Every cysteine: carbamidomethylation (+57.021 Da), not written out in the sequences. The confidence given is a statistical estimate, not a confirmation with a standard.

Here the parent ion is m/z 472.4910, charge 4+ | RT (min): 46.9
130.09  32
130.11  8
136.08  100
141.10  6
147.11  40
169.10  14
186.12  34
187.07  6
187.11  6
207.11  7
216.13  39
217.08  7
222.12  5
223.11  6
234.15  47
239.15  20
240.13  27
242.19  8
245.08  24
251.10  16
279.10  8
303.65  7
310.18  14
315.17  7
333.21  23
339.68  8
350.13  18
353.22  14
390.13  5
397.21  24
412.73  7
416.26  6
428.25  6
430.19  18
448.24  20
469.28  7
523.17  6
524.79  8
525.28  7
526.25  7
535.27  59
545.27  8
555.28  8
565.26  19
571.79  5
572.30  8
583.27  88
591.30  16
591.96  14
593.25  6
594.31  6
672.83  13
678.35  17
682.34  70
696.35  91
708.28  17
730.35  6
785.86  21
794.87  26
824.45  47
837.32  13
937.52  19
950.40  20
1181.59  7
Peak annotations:
  147.11 y1 +K
  310.18 y2 +Y
  397.21 y3 +S
  526.25 y4 +E
  583.27 y5 +G
  696.35 y6 +I
  824.45 y7 +K
  412.73 y7^2+
  937.52 y8 +L
  469.28 y8^2+
  1181.59 y10 +DE
  591.30 y10^2+
  672.83 y11^2+ +Y
  730.35 y12^2+ +D
  794.87 y13^2+ +E
  591.96 y15^3+ +GK
  428.25 b4
  950.40 b8
  130.09 y1-NH3
  565.26 y5-H2O
  678.35 y6-H2O
  339.68 y6-H2O^2+
  524.79 y9-H2O^2+
  525.28 y9-NH3^2+
  785.86 y13-H2O^2+
  141.10 b3-H2O^2+
  186.12 int. GK
  187.07 int. GE
  217.08 int. ES
  223.11 int. SY-CO
  242.19 int. LK
  245.08 int. ED
  251.10 int. SY
  279.10 int. DY
  315.17 int. GKE
  430.19 int. GKED
  523.17 int. EDYD
  136.08 Imm-Y
Top hit: IGKEDYDELKIGESYK (very strong, 99%)
Modified residues: none; Calculated monoisotopic mass: 1885.9309 Da; Mass error: +2.1 ppm; Explained intensity: 63%; Protein match: DUF3862 domain-containing protein (SMU_1196c, Q8DTX1); Precursor neutral mass: 1885.935 Da; Order taken from the database: G2-K3, D7-E8

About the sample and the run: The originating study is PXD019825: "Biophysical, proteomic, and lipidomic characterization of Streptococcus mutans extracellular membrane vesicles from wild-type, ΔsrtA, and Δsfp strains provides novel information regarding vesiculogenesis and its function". organism=Streptococcus mutans serotype C. Protease: trypsin. What were the spectra measured on? Q Exactive HF.